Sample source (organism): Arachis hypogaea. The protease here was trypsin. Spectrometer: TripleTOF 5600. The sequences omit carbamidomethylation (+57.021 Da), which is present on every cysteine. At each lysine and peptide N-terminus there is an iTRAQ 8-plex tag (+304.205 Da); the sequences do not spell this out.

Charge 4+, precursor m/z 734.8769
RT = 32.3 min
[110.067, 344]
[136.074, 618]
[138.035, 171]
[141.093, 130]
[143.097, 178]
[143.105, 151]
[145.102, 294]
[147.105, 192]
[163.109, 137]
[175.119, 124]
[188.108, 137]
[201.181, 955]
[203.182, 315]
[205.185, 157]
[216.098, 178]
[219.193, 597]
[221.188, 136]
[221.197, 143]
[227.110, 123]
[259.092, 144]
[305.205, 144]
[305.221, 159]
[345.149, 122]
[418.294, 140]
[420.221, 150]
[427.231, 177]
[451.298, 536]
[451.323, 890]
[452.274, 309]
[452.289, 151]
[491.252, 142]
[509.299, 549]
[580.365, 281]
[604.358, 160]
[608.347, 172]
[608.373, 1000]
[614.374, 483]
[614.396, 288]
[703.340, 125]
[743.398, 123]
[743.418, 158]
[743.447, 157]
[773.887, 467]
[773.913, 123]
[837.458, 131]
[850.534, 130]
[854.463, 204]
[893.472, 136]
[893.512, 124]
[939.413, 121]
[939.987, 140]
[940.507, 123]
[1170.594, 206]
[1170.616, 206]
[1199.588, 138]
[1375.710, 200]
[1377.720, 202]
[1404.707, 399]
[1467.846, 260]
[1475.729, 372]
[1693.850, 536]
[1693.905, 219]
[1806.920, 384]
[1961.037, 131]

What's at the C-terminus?
K = lysine.

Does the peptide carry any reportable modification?
No, none to report.

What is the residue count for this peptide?
The peptide is 22 residues long.

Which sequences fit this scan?
FGVPMGYGGPHAAFLATSQEYK
Conf.: confident

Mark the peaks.
136.07	immonium Y
216.10	int SQ
427.23	y4-H2O^2
451.32	y1
452.27	b1
509.30	b2
580.37	a3
608.37	b3
614.37	y2
743.42	y3
773.89	b13^2
854.46	y4-NH3
893.47	b6
940.51	y5-H2O
1170.59	b9
1404.71	b11
1475.73	b12
1693.85	b14
1806.92	b15
1961.04	b17-H2O

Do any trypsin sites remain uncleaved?
There are none.